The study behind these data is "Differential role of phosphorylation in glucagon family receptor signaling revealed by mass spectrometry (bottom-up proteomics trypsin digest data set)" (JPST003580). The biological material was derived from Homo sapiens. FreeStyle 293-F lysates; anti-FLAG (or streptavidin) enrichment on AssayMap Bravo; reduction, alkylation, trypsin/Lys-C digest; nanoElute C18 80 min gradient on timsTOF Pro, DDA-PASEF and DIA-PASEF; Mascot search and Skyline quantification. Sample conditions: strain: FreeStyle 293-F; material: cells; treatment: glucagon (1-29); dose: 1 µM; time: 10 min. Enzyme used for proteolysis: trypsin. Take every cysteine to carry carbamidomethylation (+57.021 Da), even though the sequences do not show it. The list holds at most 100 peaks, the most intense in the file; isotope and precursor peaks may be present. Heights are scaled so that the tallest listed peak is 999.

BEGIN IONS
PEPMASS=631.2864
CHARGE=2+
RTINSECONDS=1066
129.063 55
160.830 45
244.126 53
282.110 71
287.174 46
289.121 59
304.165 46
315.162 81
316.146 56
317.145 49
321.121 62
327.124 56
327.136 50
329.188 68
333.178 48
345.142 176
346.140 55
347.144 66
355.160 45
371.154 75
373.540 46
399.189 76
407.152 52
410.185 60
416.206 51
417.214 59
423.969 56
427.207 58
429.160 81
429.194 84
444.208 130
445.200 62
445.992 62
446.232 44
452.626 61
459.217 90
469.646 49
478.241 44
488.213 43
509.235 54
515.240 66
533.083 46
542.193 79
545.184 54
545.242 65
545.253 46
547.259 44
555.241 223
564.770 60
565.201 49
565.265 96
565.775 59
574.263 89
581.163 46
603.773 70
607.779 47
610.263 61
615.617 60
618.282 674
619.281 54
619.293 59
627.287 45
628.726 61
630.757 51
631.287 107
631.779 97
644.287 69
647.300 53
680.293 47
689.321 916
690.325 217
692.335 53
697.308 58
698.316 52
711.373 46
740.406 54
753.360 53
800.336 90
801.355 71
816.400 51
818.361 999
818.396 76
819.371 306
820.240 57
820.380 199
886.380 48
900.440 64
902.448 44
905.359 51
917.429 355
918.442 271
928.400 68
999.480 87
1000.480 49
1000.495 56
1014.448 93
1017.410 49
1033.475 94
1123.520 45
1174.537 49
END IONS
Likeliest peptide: SGAEVEAGDAAER
ID confidence: 99%
Modified residues: none | Theoretical neutral mass: 1260.5582 Da | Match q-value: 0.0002 | Protein match: Ribonucleoprotein PTB-binding 1 (RAVER1, Q8IY67) | Protein positions: 17-29 | Neutral mass: 1260.558 Da
Ion assignments:
  304.17 y(2)+
  446.23 y(4)+
  618.28 y(6)+
  689.32 y(7)+
  818.36 y(8)+
  917.43 y(9)+
  459.22 y(9)++
  1174.54 y(12)+
  345.14 b(4)+
  444.21 b(5)+
  644.29 b(7)+
  555.24 b(6)-H2O+
  317.15 a(4)+
  631.29 parent++
  429.19 internal-AEVE
  619.28 y(6)+ iso1
  690.33 y(7)+ iso1
  819.37 y(8)+ iso1
  820.38 y(8)+ iso2